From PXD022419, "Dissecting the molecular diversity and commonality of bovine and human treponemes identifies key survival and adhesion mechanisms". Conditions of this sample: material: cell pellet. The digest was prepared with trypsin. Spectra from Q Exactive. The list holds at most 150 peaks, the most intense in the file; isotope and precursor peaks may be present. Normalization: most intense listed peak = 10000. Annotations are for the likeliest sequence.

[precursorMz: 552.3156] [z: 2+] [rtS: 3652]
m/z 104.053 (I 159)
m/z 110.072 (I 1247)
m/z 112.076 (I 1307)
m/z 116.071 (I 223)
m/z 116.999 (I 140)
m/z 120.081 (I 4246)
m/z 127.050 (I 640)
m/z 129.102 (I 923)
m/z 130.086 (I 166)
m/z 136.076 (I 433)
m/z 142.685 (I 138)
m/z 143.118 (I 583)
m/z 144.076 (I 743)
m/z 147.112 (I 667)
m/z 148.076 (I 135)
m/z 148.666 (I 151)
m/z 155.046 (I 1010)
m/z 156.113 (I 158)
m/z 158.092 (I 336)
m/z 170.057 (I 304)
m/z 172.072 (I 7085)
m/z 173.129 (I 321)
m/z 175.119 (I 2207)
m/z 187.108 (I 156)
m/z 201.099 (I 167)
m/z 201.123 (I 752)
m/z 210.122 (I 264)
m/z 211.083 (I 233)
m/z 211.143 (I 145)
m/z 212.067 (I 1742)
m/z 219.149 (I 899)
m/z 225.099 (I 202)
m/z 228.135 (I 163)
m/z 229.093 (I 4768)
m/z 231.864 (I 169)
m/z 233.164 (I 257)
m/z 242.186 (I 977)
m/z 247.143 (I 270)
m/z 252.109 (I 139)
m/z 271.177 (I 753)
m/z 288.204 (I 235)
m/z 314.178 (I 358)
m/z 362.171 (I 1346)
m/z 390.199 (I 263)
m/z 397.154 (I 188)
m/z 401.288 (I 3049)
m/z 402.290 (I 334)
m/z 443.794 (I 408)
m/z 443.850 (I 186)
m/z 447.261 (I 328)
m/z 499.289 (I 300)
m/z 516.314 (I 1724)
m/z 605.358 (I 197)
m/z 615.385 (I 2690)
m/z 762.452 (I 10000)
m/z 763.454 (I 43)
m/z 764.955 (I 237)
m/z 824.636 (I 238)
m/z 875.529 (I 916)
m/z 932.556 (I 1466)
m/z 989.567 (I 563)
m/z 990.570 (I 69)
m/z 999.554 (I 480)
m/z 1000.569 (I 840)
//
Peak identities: 175.12 [y1], 288.20 [y2], 401.29 [y3], 516.31 [y4], 615.39 [y5], 762.45 [y6], 875.53 [y7], 932.56 [y8], 172.07 [b2], 229.09 [b3], 158.09 [y1-NH3], 271.18 [y2-NH3], 499.29 [y4-NH3], 155.05 [b2-NH3], 211.08 [b3-H2O], 212.07 [b3-NH3], 144.08 [a2], 201.10 [a3], 219.15 [internal FV-CO], 228.14 [internal GGI], 247.14 [internal FV], 362.17 [internal FVD], 120.08 [immonium F], 402.29 [y3 M+1], 763.45 [y6 M+1]
Candidate peptides:
1) NGGIFVDIIR 99%
Calculated monoisotopic mass: 1102.6135 Da; Precursor error: +2.9 ppm; Bonds covered: 8 of 9; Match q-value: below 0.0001; Protein match: Tyrosine phenol-lyase (tpl, A0A0B7GY79)